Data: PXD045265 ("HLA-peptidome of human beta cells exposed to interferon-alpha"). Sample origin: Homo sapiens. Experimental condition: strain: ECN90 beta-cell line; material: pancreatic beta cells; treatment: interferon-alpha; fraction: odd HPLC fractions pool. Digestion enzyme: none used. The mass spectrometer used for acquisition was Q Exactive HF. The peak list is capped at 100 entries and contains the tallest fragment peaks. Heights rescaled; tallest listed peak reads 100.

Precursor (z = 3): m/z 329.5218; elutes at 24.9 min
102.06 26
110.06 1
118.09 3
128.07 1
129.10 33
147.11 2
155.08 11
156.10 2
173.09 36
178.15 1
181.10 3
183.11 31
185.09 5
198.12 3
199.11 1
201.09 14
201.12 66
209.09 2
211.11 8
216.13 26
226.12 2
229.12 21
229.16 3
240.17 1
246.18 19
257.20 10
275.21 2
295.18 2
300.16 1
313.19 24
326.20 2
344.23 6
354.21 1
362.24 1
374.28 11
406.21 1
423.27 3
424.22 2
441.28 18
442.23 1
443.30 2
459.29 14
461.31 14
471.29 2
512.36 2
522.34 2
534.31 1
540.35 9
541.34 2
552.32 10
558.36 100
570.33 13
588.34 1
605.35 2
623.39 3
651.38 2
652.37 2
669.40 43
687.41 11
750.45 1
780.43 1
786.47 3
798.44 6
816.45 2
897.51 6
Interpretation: AEVEPSKKV
Confidence: 99%
Error: -0.8 ppm
Share of listed intensity explained: 75%
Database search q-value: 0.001
Protein: Microtubule-associated protein 2 (MAP2, P11137)
Protein positions: 1026-1034
Taxon: Homo sapiens
Peaks accounted for:
118.09	y1
246.18	y2
374.28	y3
461.31	y4
558.36	y5
687.41	y6
786.47	y7
201.09	b2
300.16	b3
229.16	y2-NH3
443.30	y4-H2O
540.35	y5-H2O
541.34	y5-NH3
669.40	y6-H2O
897.51	y8-H2O
173.09	a2
185.09	PS internal
198.12	SK-H2O internal
201.12	EV-CO internal
211.11	EV-H2O internal
216.13	SK internal
229.12	EV internal
257.20	KK internal
295.18	PSK-H2O internal
313.19	PSK internal
344.23	SKK internal
441.28	PSKK internal
442.23	EPSK internal
102.06	E immonium